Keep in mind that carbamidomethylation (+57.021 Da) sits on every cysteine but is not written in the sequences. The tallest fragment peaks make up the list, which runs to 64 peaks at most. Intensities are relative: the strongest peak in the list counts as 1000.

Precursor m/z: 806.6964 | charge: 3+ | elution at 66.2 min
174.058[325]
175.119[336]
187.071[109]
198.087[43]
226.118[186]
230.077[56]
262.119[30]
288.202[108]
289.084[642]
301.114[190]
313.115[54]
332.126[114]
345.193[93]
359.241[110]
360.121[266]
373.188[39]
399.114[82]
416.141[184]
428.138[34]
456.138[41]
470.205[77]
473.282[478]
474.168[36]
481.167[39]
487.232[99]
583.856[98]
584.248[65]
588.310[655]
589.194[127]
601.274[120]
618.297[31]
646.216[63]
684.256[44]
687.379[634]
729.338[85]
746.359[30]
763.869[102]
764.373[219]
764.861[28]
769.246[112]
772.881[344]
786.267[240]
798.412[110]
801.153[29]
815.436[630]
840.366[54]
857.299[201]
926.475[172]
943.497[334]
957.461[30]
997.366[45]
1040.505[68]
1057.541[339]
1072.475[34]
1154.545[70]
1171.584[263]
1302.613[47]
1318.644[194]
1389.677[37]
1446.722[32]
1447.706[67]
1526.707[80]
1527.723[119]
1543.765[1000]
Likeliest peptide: (+43.01)-MDANNGTGAPGAFNNQQVDNAIR
Confidence: 0.80
Could also be: -
Neutral mass: 2417.067 Da
Matched peaks: y1+ at 175.119, int DA at 187.071, int GAP at 226.118, int DN at 230.077, int FN at 262.119, y2+ at 288.202, int DAN at 301.114, y3+ at 359.241, int PGAF at 373.188, y4+ at 473.282, int PGAFN at 487.232, y5+ at 588.310, b5+ at 589.194, int PGAFNN at 601.274, b6+ at 646.216, y6+ at 687.379, y14-NH3++ at 763.869, y7-NH3+ at 798.412, y7+ at 815.436, y8-NH3+ at 926.475, y8+ at 943.497, y9-NH3+ at 1040.505, y9+ at 1057.541, y10-NH3+ at 1154.545, y10+ at 1171.584, y11+ at 1318.644, y12+ at 1389.677, y13+ at 1446.722, y14+ at 1543.765

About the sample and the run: In terms of species, the sample is from Sordaria macrospora. Conditions of this sample: strain: R19027 (wild type); genotype: wild type; genome: PRJNA391581; material: mycelium; time: 7 days; medium: BMM liquid medium; method: trypsin digestion, pH 8. The peptides come from proteins digested with trypsin.